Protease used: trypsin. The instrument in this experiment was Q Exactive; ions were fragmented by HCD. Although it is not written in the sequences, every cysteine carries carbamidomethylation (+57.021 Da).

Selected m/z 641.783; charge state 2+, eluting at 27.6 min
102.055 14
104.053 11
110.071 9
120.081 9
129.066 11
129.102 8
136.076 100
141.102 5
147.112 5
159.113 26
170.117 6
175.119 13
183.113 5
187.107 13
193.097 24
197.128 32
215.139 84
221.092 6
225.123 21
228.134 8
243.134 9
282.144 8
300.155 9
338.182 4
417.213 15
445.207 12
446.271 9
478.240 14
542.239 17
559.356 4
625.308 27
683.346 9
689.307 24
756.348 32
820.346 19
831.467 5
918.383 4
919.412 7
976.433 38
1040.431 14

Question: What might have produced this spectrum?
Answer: EIGYMFGM(ox)YR (99%)

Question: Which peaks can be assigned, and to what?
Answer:
m/z 136.076: imm(Y)
m/z 215.139: a2
m/z 976.433: y8-CH4SO
m/z 756.348: y6-CH4SO
m/z 625.308: y5-CH4SO
m/z 193.097: int GY-CO
m/z 689.307: y5
m/z 225.123: b2-H2O
m/z 820.346: y6
m/z 542.239: y4
m/z 1040.431: y8
m/z 478.240: y4-CH4SO
m/z 102.055: a1
m/z 175.119: y1
m/z 445.207: b4-H2O
m/z 104.053: imm(M)
m/z 243.134: b2
m/z 300.155: b3
m/z 120.081: imm(F)
m/z 282.144: b3-H2O
m/z 919.412: y7-CH4SO
m/z 221.092: int GY
m/z 338.182: y2

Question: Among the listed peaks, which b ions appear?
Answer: b2 and b3.

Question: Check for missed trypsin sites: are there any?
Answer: Zero missed sites.

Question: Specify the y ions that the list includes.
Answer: y1, y2, y4, y5, y6 and y8.

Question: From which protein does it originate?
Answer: Glutamate dehydrogenase (Cthe_0374, A3DCD3, Acetivibrio thermocellus), residues 172 to 181.